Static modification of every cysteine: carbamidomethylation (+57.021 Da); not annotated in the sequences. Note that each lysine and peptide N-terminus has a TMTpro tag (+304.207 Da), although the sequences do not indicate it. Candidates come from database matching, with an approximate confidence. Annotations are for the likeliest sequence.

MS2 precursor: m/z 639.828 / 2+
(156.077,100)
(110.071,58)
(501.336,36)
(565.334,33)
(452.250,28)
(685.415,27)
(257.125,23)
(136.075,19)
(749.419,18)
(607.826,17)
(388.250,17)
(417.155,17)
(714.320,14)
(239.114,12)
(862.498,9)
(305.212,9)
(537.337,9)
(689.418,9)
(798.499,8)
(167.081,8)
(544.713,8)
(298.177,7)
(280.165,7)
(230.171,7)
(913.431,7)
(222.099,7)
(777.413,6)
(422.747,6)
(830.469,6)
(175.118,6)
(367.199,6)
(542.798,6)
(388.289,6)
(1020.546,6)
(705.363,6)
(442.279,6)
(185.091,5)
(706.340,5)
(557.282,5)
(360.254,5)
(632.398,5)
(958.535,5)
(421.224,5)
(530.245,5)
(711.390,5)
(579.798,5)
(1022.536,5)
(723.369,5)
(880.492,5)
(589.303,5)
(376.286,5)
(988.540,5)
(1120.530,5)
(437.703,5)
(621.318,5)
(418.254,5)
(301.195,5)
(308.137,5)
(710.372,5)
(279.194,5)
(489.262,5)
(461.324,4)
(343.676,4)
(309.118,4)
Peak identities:
- 156.077: y1
- 257.125: y2
- 417.155: y3
- 530.245: y4
- 714.320: y6
- 452.250: b1
- 565.334: b2
- 749.419: b4
- 862.498: b5
- 1022.536: b6
- 239.114: y2-18
- 501.336: b2-64
- 798.499: b5-64
- 958.535: b6-64
- 537.337: a2
- 607.826: p-64^2
- 167.081: PS-18 internal
- 185.091: PS internal
- 280.165: IPS-18 internal
- 298.177: IPS internal
- 110.071: immonium H
- 305.212: whole tag
Interpretation: M[Oxidation]IPSLCTH (prob. 99%)
Modified residues: oxidation on M1 | Molecular formula: C48[13C]7H92N12[15N]2O16S2 | Monoisotopic mass: 1277.6433 Da | Explained intensity: 61% | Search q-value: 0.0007 | Protein: Fibrillin-1 (FBN1, P35555) | Position in protein: 1034-1041 | Observed mass: 1277.641 Da | Cleavage: one end was not made by the enzyme | Residues the ladder does not order: P3-S4

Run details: Sample origin: Homo sapiens. Enzyme: trypsin. The instrument in this experiment was Orbitrap Astral; ions were fragmented by HCD.